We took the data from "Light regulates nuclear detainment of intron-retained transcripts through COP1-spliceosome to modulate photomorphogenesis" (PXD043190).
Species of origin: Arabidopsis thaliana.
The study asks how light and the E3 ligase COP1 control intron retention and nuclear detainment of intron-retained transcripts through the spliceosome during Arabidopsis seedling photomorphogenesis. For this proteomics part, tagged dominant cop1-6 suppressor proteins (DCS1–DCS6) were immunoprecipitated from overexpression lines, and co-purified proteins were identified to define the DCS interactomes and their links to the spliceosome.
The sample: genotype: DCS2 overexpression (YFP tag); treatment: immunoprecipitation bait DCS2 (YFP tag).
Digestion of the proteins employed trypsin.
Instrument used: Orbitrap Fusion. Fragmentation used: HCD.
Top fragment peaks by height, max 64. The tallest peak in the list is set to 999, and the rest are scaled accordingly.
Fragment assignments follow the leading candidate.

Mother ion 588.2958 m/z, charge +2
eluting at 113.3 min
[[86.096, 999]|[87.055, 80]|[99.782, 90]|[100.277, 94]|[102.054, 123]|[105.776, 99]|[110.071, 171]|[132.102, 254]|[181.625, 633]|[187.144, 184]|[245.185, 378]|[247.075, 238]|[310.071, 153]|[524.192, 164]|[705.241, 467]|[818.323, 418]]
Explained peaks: 132.102 [y1 +L]; 245.185 [y2 +I]; 247.075 [b2 +DM]; 705.241 [b6]; 818.323 [b7 +L]; 86.096 [L/I immonium]; 102.054 [E immonium]
Possible peptides:
1. DMAEEELIIL	0.99
Modifications: none; Formula: C51H86N10O19S; Bonds covered: 5 of 9; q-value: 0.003